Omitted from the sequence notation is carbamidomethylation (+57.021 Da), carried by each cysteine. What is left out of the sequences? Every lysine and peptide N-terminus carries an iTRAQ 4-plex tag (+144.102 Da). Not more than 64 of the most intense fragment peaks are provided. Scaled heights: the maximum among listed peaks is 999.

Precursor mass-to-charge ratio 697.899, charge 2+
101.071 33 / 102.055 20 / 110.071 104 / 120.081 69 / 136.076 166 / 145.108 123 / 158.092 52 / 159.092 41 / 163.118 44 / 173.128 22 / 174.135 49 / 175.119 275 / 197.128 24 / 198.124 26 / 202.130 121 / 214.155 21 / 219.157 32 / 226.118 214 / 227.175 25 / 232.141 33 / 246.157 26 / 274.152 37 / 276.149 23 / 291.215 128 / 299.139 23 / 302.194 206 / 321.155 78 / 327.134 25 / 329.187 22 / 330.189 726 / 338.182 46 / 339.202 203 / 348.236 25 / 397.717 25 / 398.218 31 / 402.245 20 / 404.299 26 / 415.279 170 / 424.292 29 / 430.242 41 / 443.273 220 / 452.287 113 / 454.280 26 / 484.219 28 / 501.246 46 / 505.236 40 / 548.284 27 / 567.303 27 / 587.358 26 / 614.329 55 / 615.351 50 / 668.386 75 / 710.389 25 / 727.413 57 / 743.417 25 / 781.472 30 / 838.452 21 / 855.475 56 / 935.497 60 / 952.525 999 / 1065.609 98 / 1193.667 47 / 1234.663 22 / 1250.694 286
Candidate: GQIPQILYYR (0.99)
Formula: C63[13C]3H103N16[15N]O16 | Calculated monoisotopic mass: 1393.7840 Da | Bond coverage: 9 of 9 | From protein: E3 ubiquitin-protein ligase MYCBP2 (Mycbp2, Q7TPH6) | Organism: Mus musculus | Measured neutral mass: 1393.783 Da | Order not shown by the fragments: none
Fragment ions:
101.071 33 immonium Q / 102.055 20 unknown / 110.071 104 unknown / 120.081 69 unknown / 136.076 166 immonium Y / 145.108 123 tag ion / 158.092 52 y1-NH3+ / 159.092 41 unknown / 163.118 44 unknown / 173.128 22 unknown / 174.135 49 a1+ / 175.119 275 y1+ / 197.128 24 unknown / 198.124 26 int PQ-CO / 202.130 121 b1+ / 214.155 21 unknown / 219.157 32 unknown / 226.118 214 int PQ / 227.175 25 int IL / 232.141 33 unknown / 246.157 26 unknown / 274.152 37 unknown / 276.149 23 unknown / 291.215 128 unknown / 299.139 23 int YY-CO / 302.194 206 a2+ / 321.155 78 y2-NH3+ / 327.134 25 int YY / 329.187 22 unknown / 330.189 726 b2+ / 338.182 46 y2+ / 339.202 203 int QIP / 348.236 25 unknown / 397.717 25 unknown / 398.218 31 unknown / 402.245 20 unknown / 404.299 26 unknown / 415.279 170 a3+ / 424.292 29 unknown / 430.242 41 unknown / 443.273 220 b3+ / 452.287 113 int IPQI / 454.280 26 unknown / 484.219 28 y3-NH3+ / 501.246 46 y3+ / 505.236 40 unknown / 548.284 27 unknown / 567.303 27 unknown / 587.358 26 unknown / 614.329 55 y4+ / 615.351 50 int PQILY / 668.386 75 b5+ / 710.389 25 y5-NH3+ / 727.413 57 y5+ / 743.417 25 unknown / 781.472 30 b6+ / 838.452 21 y6-NH3+ / 855.475 56 y6+ / 935.497 60 y7-NH3+ / 952.525 999 y7+ / 1065.609 98 y8+ / 1193.667 47 y9+ / 1234.663 22 unknown / 1250.694 286 unknown

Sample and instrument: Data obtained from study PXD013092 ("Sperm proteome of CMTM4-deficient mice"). In terms of species, the sample is from Mus musculus. Enzyme used for proteolysis: trypsin. Spectrometer: Q Exactive.